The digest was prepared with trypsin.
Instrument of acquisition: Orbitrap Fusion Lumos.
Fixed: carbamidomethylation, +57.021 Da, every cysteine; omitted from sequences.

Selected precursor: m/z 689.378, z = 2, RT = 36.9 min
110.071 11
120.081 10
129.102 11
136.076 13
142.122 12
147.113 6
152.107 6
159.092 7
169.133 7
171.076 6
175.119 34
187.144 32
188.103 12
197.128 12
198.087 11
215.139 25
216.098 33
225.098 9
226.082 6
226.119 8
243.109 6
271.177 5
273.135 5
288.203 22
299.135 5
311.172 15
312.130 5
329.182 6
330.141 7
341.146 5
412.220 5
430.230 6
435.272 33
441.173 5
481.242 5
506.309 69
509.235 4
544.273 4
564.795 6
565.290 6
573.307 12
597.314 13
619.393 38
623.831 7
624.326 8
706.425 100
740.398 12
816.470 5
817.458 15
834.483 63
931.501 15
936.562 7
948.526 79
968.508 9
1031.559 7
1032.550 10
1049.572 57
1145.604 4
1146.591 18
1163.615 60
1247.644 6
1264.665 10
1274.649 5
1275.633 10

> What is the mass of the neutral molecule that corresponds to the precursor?
The calculation (m/z − 1.00728) × 2 returns 1376.741 Da.

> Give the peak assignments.
y6 = 706.425; y8 = 948.526; y4 = 506.309; y7 = 834.483; y10 = 1163.615; y9 = 1049.572; y5 = 619.393; y1 = 175.119; y3 = 435.272; internal TN = 216.098; a2 = 187.144; b2 = 215.139; y2 = 288.203; y10-NH3 = 1146.591; y7-NH3 = 817.458; y8-NH3 = 931.501; b3-H2O = 311.172; b2-H2O = 197.128; y10-H2O^2+ = 573.307; internal TN-CO = 188.103; internal TN-H2O = 198.087; imm. F = 120.081; y11 = 1264.665; y9-NH3 = 1032.550; y11-NH3^2+ = 624.326; y9-H2O = 1031.559; y11-H2O^2+ = 623.831; internal NTN = 330.141; b3 = 329.182; y11-NH3 = 1247.644; internal NQ = 243.109; b4 = 430.230; internal NTN-H2O = 312.130; y7-H2O = 816.470; b4-H2O = 412.220; y2-NH3 = 271.177; y10-H2O = 1145.604; b5 = 544.273

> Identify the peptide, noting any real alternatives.
LTNTNQSIAFLR - secure

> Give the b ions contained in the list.
b2, b3, b4 and b5.

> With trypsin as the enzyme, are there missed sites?
No, none.

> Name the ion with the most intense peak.
mz=706.425; ion=y6; description=the last 6 residues (SIAFLR), charge 1+

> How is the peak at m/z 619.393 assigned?
m/z 619.393 is y5: the last 5 residues (IAFLR), charge 1+.